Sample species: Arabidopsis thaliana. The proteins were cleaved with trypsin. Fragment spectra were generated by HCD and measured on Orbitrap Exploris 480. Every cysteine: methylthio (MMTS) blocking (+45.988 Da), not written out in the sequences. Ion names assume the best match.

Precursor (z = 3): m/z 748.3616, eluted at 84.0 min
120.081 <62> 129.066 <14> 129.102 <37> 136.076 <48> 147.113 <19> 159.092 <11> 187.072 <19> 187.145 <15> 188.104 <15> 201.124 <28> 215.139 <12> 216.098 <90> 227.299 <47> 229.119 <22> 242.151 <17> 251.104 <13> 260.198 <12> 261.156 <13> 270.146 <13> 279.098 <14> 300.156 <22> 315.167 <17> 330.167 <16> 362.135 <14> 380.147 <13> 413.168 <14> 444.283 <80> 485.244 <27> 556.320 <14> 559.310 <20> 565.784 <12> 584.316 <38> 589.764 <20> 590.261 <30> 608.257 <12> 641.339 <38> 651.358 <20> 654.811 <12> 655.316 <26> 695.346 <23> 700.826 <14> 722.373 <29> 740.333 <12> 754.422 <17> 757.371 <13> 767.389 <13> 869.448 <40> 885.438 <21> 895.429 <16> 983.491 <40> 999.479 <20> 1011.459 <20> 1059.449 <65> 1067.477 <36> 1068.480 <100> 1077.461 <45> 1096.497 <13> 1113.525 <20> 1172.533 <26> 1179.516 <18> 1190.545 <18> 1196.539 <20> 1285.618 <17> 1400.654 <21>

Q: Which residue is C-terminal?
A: Lysine [K].

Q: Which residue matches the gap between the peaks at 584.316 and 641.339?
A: The gap is 57.023, which matches glycine (G), residue mass 57.021.

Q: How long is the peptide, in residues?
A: The peptide is 20 residues long.

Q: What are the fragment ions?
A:
y1	147.11
y2	260.20
y4	444.28
y5	559.31
y6	722.37
y7	885.44
y8	999.48
y9	1113.53
b5	485.24
b6	584.32
b7	641.34
b8	754.42
b9	869.45
b10	983.49
b11++	565.78
y1-H2O	129.10
y9-NH3	1096.50
a6	556.32
Imm-F	120.08
Imm-Y	136.08

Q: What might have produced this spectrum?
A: {"RGDGVVGLDNFNNYYDPSLK": "confident"}

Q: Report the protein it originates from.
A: UDP-glucuronate 4-epimerase 1 (GAE1, Q9M0B6), residues 110 to 129.

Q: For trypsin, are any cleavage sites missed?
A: n = 1; after R1.

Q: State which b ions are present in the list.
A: b5, b6, b7, b8, b9, b10 and b11.